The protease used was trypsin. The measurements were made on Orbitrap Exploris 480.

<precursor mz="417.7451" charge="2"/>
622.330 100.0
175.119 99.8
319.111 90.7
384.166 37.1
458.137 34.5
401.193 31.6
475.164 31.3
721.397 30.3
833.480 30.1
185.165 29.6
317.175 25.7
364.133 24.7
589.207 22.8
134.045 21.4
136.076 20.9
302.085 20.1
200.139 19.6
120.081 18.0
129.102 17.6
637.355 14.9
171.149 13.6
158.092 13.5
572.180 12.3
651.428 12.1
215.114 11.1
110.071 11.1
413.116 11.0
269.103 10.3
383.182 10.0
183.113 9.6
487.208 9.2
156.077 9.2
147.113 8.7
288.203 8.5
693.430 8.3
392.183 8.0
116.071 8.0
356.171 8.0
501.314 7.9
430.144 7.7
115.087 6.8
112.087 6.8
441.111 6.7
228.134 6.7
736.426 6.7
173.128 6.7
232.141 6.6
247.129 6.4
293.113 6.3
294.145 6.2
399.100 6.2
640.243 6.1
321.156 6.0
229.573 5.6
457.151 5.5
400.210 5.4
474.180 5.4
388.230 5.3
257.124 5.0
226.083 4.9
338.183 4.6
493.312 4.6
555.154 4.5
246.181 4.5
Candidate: IVGYNIR - low; or LVGNIYR - very low; or IVGNIYR - very low
Neutral mass: 833.476 Da
Labelled peaks (first sequence):
- 112.087: immonium R-NH3
- 136.076: immonium Y
- 158.092: y1-NH3
- 175.119: y1
- 185.165: a2
- 288.203: y2
- 622.330: y5
- 721.397: y6